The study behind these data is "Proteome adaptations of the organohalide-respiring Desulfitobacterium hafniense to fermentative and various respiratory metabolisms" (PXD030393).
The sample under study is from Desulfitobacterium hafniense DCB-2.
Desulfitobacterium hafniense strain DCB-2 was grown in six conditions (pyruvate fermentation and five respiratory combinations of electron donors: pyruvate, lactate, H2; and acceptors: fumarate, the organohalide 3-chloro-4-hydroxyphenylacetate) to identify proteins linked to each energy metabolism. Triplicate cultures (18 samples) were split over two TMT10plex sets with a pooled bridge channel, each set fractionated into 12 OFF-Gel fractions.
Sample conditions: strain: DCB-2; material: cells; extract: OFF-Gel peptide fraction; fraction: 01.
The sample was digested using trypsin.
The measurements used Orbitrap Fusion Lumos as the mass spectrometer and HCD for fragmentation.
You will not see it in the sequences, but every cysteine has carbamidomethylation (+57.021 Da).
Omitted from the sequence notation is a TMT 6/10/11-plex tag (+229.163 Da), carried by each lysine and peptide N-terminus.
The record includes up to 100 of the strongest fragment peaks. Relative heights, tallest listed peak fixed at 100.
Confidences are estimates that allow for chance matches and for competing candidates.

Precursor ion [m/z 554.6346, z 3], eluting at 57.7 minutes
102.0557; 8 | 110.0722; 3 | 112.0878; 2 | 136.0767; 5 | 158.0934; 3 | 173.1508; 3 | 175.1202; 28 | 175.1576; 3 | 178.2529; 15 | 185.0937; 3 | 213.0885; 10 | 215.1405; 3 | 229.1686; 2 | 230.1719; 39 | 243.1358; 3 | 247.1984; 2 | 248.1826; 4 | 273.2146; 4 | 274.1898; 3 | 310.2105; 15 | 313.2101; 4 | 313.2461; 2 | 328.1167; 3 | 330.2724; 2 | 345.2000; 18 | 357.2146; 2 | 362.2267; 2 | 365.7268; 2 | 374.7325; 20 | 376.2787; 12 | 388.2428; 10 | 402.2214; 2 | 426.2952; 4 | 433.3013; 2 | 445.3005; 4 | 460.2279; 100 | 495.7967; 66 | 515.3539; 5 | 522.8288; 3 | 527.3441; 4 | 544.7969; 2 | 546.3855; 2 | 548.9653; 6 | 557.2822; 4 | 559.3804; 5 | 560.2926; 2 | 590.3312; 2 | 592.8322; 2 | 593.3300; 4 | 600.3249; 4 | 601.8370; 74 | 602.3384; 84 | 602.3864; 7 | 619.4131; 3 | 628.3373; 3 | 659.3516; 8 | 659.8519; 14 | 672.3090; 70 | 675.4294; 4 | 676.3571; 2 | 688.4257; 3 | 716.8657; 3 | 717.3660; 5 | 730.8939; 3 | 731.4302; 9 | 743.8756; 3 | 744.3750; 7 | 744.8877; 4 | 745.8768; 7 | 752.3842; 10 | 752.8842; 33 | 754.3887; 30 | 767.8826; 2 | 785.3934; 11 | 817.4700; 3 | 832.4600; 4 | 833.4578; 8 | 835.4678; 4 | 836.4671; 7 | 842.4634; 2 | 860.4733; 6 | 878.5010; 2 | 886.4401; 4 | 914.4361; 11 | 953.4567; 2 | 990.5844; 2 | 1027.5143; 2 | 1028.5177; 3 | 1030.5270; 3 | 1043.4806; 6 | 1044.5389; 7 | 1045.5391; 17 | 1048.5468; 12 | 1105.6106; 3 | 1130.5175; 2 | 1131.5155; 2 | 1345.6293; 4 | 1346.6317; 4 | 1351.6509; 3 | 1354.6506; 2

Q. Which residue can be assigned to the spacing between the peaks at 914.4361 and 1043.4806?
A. The gap equals 129.0445 and corresponds to glutamate (E), which has a residue mass of 129.0426.

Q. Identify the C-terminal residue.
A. That is arginine (R).

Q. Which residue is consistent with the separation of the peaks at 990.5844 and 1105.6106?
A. Gap 115.0262: aspartate (D), residue mass 115.0269.

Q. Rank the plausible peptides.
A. DDPDLEESKR
Certainty: almost certain

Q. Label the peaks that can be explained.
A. 102.0557: immonium E, 112.0878: immonium R-NH3, 158.0934: y1-NH3, 175.1202: y1, 185.0937: internal DP-CO, 213.0885: internal DP, 215.1405: internal LE-CO, 230.1719: whole tag, 243.1358: internal LE, 310.2105: y3++, 328.1167: internal DPD, 345.2000: b1, 365.7268: y4-H2O++, 374.7325: y4++, 445.3005: internal SK, 460.2279: b2, 495.7967: y6++, 515.3539: y2-NH3, 544.7969: y7-NH3++, 557.2822: b3, 592.8322: y8-H2O++, 601.8370: y8++, 602.3384: y8++ iso1, 602.3864: y3-NH3, 619.4131: y3, 659.3516: y9++, 672.3090: b4, 731.4302: y4-NH3, 785.3934: b5, 860.4733: y5-NH3, 886.4401: a6, 914.4361: b6, 990.5844: y6, 1043.4806: b7, 1105.6106: y7, 1130.5175: b8, 1131.5155: b8 iso1

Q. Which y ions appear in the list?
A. y1, y3, y4, y6, y7, y8 and y9.